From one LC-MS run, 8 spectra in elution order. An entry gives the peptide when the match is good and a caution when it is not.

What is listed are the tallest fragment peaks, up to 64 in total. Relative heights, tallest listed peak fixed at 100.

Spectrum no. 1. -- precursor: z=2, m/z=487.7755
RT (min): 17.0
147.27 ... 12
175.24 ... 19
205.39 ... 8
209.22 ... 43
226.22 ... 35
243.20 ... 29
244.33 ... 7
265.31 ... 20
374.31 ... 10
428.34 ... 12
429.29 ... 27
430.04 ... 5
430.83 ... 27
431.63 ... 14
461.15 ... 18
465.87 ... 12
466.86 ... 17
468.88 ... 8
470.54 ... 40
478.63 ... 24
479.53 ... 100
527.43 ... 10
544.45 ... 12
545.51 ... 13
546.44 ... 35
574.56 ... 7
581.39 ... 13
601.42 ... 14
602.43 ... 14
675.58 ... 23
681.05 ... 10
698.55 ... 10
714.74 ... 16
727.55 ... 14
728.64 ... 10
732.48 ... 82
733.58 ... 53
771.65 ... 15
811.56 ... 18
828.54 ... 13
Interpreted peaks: 147.27 is y1 | 546.44 is y4 | 732.48 is y5 | 430.83 is y6^2 | 243.20 is b2 | 429.29 is b3 | 544.45 is b4 | 828.54 is b6 | 226.22 is b2-NH3 | 811.56 is b6-NH3
What it could be:
  NKWDK(+57.02)VK (confidence 50%)
  NKWD(+57.02)KVK (confidence 20%)
The doubt is over which residue is modified.
Measured neutral mass: 973.536 Da

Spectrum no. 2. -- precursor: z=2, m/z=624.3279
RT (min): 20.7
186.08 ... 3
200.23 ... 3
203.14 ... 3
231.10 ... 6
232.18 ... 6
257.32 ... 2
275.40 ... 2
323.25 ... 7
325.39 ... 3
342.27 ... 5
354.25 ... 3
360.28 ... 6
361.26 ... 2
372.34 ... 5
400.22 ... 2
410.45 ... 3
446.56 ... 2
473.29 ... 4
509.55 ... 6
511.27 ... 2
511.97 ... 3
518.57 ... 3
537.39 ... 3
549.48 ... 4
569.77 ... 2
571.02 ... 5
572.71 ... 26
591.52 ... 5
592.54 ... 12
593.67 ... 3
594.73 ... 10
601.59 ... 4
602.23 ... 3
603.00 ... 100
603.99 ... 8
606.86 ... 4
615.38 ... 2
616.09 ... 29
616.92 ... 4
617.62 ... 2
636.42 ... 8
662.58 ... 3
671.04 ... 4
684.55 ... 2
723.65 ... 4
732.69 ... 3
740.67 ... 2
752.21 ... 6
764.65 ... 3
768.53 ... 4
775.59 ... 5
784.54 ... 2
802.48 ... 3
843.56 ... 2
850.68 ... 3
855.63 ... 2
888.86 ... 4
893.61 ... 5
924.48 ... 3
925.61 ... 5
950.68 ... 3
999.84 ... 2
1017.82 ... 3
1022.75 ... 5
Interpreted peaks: 275.40 is y2 | 446.56 is y3 | 775.59 is y6 | 1017.82 is y8 | 231.10 is b2 | 360.28 is b3 | 473.29 is b4 | 802.48 is b7 | 257.32 is y2-H2O | 342.27 is b3-H2O | 784.54 is b7-H2O | 203.14 is a2
What it could be:
  TEELEEAK(+43.01)KK (confidence 75%)
  TEELEEAKK(+43.01)K (confidence 15%)
The doubt is over which residue is modified.
Measured neutral mass: 1246.641 Da

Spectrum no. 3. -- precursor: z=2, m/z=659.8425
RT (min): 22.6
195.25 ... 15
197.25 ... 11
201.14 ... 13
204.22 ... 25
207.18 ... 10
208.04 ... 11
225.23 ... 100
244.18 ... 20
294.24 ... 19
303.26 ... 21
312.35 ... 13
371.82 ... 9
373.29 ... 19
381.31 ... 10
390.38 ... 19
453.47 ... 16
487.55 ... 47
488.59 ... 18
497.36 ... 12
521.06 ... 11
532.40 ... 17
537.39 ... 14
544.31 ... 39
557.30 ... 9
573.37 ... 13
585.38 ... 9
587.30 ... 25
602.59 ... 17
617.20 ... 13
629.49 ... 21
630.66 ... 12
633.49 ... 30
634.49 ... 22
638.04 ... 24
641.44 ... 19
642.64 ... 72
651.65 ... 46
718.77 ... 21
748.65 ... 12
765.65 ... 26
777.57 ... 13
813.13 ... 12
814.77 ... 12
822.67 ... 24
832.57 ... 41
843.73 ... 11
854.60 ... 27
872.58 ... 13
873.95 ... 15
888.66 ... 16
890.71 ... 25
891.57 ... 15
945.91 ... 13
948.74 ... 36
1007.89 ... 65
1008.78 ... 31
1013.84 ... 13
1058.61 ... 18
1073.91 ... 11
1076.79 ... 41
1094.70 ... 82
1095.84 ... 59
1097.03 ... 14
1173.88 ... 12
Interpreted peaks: 487.55 is y4 | 602.59 is y5 | 765.65 is y6 | 1007.89 is y8 | 1094.70 is y9 | 225.23 is b2 | 312.35 is b3 | 832.57 is b7 | 207.18 is b2-H2O | 294.24 is b3-H2O | 197.25 is a2 | 537.39 is b5-NH3 or b9^2 | 488.59 is y4 M+1 | 1008.78 is y8 M+1 | 1095.84 is y9 M+1
What it could be:
  SHSGK(+57.02)YDLQVK (confidence 55%)
  SHSGKYD(+57.02)LQVK (confidence 15%)
The doubt is over which residue is modified.
Measured neutral mass: 1317.670 Da

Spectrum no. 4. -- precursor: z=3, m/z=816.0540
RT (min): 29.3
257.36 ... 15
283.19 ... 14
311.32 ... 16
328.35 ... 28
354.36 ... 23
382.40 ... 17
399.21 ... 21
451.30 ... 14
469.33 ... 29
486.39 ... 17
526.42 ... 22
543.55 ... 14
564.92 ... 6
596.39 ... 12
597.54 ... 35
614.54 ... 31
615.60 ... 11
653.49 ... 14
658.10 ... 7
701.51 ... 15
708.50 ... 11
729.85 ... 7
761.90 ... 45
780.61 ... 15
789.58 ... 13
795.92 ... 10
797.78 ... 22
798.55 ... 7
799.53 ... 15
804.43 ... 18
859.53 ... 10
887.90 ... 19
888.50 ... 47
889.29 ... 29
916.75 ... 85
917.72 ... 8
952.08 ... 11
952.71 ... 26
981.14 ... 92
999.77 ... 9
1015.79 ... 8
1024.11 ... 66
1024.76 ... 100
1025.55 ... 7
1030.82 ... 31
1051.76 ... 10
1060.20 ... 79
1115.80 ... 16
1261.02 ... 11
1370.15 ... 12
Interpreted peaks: -
What it could be: unknown
Measured neutral mass: 2445.140 Da

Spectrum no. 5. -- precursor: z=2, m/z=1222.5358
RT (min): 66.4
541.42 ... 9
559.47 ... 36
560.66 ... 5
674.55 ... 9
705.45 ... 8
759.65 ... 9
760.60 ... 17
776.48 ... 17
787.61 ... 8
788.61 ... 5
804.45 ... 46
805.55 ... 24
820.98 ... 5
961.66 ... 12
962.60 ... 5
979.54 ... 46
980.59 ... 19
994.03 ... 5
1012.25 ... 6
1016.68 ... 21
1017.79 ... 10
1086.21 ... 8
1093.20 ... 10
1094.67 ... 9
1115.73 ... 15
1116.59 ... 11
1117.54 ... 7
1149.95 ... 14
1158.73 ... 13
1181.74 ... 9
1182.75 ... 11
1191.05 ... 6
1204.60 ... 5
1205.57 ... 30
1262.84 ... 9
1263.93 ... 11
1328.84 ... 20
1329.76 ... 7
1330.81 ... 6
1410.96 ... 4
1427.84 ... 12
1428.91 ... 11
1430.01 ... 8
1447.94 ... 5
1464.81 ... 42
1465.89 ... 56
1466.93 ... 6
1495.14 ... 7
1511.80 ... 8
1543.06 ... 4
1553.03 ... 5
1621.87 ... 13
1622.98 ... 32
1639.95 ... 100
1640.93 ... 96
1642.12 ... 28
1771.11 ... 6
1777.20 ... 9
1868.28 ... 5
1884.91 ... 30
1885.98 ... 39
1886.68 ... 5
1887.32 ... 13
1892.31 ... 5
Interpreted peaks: 559.47 is y4 | 674.55 is y5 | 805.55 is y6 | 979.54 is y8 | 1094.67 is y9 | 1181.74 is y10 | 1328.84 is y11 | 1427.84 is y12 | 1639.95 is y14 | 804.45 is b6 | 1016.68 is b8 | 1115.73 is b9 | 1262.84 is b10 | 1464.81 is b12 | 1884.91 is b16 | 541.42 is y4-H2O | 961.66 is y8-H2O | 705.45 is y12-H2O^2 | 776.48 is a6 or b13^2 | 1621.87 is b14-NH3 or y14-H2O | 560.66 is y4 M+1 | 980.59 is y8 M+1 | 1017.79 is b8 M+1 | 1116.59 is b9 M+1 | 1329.76 is y11 M+1 | 1428.91 is y12 M+1 | 1640.93 is y14 M+1 | 1885.98 is b16 M+1
What it could be:
  FIYENHPDVFSDSSMDHFQK selected as M+1 (confidence 85%)
Cleavages seen: 9 of 19
Source protein: Myozenin-1 (Myoz1, Q9JK37)
Measured neutral mass: 2443.057 Da (M+1 peak)
Residues whose order the peaks leave open: F1-H6, P7-D8, H17-K20

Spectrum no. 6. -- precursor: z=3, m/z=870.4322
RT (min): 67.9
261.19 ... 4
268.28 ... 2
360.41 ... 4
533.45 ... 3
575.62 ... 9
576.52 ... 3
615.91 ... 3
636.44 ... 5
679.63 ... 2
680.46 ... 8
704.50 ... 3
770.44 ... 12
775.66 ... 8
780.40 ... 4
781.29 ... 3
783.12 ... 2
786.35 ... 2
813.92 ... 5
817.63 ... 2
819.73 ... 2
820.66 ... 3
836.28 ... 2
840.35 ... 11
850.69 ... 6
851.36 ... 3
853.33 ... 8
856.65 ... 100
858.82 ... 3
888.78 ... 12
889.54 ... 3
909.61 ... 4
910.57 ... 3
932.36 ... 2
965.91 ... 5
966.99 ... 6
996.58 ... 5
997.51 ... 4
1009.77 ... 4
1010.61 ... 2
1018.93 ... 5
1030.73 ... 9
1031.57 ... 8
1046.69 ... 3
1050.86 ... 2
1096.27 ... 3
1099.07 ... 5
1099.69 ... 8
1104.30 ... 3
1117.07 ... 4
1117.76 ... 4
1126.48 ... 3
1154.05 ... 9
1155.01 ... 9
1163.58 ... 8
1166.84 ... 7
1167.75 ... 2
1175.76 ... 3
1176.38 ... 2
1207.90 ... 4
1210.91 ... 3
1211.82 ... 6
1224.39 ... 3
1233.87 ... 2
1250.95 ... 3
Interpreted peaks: 360.41 is y3 | 575.62 is y5 | 704.50 is y6 | 888.78 is y8 | 1030.73 is y18^2 | 679.63 is b5 | 1050.86 is b8 | 1250.95 is b10 | 576.52 is y5 M+1
What it could be:
  (+43.01)-KIQHELEEAEERADIAESQVNK (confidence 40%)
  (+43.01)-KLQHELEEAEERADIAESQVNK (confidence 40%)
  K(+43.01)IQHELEEAEERADIAESQVNK (confidence 10%)
Measured neutral mass: 2608.275 Da

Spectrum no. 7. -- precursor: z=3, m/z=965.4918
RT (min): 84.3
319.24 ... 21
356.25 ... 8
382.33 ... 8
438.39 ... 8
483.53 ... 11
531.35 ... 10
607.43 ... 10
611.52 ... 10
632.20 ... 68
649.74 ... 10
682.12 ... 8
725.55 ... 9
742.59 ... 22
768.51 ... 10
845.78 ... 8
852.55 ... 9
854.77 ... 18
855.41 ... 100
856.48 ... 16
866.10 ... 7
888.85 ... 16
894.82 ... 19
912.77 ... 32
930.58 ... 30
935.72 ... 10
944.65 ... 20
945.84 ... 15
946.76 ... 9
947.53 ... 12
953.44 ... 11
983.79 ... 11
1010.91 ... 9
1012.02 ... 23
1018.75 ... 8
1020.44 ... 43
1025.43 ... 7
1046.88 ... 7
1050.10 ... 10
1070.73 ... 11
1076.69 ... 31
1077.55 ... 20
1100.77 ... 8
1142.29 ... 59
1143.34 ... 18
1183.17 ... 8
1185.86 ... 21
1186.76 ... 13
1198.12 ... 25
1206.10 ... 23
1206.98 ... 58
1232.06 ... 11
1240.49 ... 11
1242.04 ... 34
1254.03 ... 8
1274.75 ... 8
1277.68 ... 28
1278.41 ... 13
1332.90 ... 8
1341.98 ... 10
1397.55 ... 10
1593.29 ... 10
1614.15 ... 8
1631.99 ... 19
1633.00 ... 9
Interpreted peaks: 319.24 is y3 | 632.20 is y11^2 | 855.41 is y15^2 | 912.77 is y16^2 | 1020.44 is y18^2 | 1076.69 is y19^2 | 1142.29 is y20^2 | 1206.10 is y21^2 | 1242.04 is y22^2 | 894.82 is y24^3 | 483.53 is b5 | 611.52 is b6 | 742.59 is b7 | 983.79 is b9 | 1070.73 is b10 | 1185.86 is b11 | 1631.99 is b15 | 1186.76 is b11 M+1 | 1633.00 is b15 M+1
What it could be:
  LVQAAQMLQSDPYSVPARDYLIDGSR selected as M+1 (confidence 80%)
  LVQAAQMLQ(+0.98)SDPYSVPARDYLIDGSR (confidence 5%)
Source protein: Vinculin (Vcl, Q64727)
Measured neutral mass: 2893.454 Da (M+1 peak)

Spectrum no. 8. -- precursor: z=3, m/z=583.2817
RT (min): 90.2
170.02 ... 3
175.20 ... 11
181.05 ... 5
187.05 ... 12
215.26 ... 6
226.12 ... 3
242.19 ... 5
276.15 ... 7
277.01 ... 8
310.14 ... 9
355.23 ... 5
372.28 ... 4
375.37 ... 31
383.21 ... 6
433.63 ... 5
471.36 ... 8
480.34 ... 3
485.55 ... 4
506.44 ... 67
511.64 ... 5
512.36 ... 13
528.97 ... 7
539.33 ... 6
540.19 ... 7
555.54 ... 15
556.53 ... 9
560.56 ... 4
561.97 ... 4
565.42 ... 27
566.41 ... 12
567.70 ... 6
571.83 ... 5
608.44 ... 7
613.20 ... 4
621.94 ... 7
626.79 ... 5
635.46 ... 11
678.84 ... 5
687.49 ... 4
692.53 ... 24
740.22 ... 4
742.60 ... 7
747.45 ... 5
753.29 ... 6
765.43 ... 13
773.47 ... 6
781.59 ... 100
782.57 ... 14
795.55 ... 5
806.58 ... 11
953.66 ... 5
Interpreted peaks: 175.20 is y1 | 276.15 is y2 | 375.37 is y3 | 506.44 is y4 | 692.53 is y5 | 806.58 is y6 | 953.66 is y7 | 635.46 is y9^2 | 781.59 is y11^2 | 187.05 is b2 | 795.55 is b6 | 528.97 is b8^2 | 621.94 is b9^2 | 687.49 is b10^2
What it could be:
  SVYEK(+57.02)MFNWMVTR (confidence 50%)
  SVYEKM(+57.02)FNWMVTR (confidence 20%)
The doubt is over which residue is modified.
Measured neutral mass: 1746.823 Da

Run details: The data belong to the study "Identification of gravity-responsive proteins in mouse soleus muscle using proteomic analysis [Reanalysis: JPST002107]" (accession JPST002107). Sample source (organism): Mus musculus. Proteomic study of mouse soleus muscle under altered gravity (spaceflight, hypergravity and hindlimb unloading) to find gravity-responsive proteins linked to muscle and bone loss. Muscles from male C57BL/6J mice were analysed against matched controls, and soluble and insoluble protein fractions appear to have been measured separately. Enzyme: trypsin. The mass spectrometer used was LTQ Orbitrap Elite, with CID as the fragmentation method. MS2 resolution: low (0.5 m/z tolerance).